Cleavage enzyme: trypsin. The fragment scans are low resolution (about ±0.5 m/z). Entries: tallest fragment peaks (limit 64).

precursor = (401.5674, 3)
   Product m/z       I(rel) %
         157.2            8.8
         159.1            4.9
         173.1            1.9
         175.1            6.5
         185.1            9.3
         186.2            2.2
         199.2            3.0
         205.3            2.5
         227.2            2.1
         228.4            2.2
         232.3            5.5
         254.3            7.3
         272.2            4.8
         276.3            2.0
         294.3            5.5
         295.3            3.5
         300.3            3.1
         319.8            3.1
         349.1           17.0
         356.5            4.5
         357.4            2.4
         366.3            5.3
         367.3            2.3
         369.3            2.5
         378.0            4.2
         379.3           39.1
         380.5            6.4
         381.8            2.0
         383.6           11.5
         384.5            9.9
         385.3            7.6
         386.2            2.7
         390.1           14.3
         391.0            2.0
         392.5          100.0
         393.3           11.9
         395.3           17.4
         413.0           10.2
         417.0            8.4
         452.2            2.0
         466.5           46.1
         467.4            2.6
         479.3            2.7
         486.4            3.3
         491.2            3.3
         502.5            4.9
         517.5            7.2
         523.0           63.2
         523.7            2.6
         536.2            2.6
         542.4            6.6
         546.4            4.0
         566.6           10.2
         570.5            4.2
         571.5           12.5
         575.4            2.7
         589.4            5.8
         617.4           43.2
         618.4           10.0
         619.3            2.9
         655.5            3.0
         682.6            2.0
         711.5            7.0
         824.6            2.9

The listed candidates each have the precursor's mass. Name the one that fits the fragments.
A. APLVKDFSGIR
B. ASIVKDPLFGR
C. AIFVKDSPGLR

Option B: ASIVKDPLFGR. Number of matched b and y ions: 5 for A, 16 for B and 4 for C.

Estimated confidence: 0.99
Annotated peaks:
- 157.2: y1-H2O
- 159.1: b2
- 175.1: y1
- 232.3: y2
- 272.2: b3
- 349.1: y9(3+)
- 379.3: y3
- 413.0: b8(2+)
- 417.0: y7(2+)
- 466.5: y8(2+)
- 486.4: b9(2+)
- 523.0: y9(2+)
- 566.6: y10(2+)
- 589.4: y5
- 711.5: b7
- 824.6: b8